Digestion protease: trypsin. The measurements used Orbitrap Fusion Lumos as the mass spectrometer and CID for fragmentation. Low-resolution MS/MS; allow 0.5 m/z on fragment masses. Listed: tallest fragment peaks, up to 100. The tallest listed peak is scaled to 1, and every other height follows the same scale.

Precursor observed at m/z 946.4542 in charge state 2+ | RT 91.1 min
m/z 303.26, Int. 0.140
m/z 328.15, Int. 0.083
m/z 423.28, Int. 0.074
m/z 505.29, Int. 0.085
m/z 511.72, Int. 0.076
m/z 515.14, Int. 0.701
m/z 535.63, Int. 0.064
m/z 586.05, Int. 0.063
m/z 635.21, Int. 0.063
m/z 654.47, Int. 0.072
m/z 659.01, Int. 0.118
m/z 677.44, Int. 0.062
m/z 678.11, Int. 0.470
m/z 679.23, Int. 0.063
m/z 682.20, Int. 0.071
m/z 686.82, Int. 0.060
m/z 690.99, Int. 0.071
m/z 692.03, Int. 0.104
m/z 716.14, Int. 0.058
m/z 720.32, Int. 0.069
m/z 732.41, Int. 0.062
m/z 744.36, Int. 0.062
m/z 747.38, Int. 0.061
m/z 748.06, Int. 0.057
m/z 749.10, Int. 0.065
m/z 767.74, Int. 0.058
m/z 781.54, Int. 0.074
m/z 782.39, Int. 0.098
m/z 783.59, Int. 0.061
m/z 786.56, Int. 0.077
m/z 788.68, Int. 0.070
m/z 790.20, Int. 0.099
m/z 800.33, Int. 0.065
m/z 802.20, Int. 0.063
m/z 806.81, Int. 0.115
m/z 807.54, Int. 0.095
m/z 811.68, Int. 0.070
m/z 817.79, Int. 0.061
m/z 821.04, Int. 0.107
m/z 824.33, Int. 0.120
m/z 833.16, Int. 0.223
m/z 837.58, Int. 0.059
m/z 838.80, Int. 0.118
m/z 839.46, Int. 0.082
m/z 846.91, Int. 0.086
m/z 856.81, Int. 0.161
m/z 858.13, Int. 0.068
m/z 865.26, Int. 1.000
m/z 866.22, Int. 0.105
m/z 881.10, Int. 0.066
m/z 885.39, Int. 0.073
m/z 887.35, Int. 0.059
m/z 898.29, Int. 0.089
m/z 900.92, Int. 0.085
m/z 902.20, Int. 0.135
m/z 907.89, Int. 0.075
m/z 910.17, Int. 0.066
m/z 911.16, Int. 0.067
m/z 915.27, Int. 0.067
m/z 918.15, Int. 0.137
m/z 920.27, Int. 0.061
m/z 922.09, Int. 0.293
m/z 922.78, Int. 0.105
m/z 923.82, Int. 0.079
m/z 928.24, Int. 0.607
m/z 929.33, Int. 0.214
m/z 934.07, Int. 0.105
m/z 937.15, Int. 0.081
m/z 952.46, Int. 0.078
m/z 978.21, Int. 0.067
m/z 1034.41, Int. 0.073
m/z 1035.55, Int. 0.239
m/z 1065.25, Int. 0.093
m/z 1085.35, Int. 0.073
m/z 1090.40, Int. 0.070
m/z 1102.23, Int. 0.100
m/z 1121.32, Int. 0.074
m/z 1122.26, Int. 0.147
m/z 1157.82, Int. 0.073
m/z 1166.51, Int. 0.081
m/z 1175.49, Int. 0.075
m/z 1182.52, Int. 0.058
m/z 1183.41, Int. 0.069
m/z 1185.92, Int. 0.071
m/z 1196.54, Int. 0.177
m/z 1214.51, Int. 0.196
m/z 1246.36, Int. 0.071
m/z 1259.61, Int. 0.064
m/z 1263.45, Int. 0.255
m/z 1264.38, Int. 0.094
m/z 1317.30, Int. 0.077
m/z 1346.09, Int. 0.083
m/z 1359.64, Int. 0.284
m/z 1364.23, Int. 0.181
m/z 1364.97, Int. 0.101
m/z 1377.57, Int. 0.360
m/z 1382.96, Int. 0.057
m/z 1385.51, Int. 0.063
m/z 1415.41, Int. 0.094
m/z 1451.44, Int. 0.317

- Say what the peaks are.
  y2 +QR = 303.26 | y4 +PD = 515.14 | y5 +Y = 678.11 | y7 +DE = 922.09 | y8 +I = 1035.55 | y9 +C[Nethylmaleimide] = 1263.45 | y11 +ST = 1451.44 | b3 +IIT = 328.15 | b9 = 1085.35 | b10 +E = 1214.51 | b11 +Y = 1377.57 | y6-NH3 = 790.20 | y9-NH3 = 1246.36 | b4-H2O = 423.28 | b7-H2O = 839.46 | b8-H2O = 952.46 | b10-H2O = 1196.54 | b11-H2O = 1359.64 | y5 iso1 = 679.23 | y9 iso1 = 1264.38

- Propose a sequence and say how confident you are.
    IITLSTC[Nethylmaleimide]IDEYPDQR | high, 99%

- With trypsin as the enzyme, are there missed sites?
  No, none.

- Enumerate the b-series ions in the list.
  b3, b9, b10 and b11.

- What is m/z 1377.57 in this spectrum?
  The peak at m/z 1377.57 is the ion b11, which here means the first 11 residues (IITLSTCIDEY), charge 1+.